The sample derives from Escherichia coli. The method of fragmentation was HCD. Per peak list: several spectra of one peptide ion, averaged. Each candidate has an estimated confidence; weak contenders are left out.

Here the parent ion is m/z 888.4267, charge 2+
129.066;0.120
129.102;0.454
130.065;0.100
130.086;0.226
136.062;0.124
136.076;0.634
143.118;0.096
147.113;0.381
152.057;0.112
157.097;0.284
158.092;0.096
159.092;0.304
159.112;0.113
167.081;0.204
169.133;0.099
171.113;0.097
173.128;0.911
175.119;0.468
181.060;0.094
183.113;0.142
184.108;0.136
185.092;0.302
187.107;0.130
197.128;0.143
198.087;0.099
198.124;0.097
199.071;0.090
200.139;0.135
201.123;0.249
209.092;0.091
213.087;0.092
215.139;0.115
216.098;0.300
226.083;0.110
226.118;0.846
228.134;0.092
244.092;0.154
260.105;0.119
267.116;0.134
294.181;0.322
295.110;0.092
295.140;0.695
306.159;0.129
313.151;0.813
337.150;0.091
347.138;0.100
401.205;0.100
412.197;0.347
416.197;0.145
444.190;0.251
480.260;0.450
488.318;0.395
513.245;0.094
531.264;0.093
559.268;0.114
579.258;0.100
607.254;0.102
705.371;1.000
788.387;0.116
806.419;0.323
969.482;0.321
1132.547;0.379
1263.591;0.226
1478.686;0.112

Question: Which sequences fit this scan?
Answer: TVPSQMYYTPQWFK, firm

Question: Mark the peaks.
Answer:
705.37  y5
173.13  a2
313.15  int PSQ
295.14  int PSQ-H2O
136.08  imm(Y)
129.10  y1-H2O
480.26  y3
147.11  y1
1132.55  y8
412.20  int PQW
806.42  y6
294.18  y2
969.48  y7
159.09  imm(W)
444.19  int PSQM
201.12  b2
130.09  y1-NH3
1263.59  y9
183.11  b2-H2O
559.27  int PQWF
1478.69  y11
607.25  int PSQMY
347.14  int SQM
513.25  int TPQW

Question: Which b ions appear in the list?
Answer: b2.